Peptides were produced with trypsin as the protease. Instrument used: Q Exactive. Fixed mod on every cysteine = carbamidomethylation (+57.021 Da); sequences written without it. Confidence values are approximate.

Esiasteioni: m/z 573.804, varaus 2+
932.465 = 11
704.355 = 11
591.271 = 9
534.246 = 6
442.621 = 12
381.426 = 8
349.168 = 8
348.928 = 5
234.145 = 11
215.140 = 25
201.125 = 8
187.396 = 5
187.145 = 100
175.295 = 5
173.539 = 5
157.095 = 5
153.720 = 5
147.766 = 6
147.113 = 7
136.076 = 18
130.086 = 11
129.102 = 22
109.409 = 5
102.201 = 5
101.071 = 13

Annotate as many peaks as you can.
y1 (147.113), y2 (234.145), y3 (349.168), y5 (534.246), y6 (591.271), y7 (704.355), y9 (932.465), b2 (215.140), y1-H2O (129.102), y1-NH3 (130.086), a2 (187.145), Imm-Q (101.071)

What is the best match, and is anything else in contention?
TIIDIGGQDSK
Match confidence: 99%

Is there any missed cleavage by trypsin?
Zero.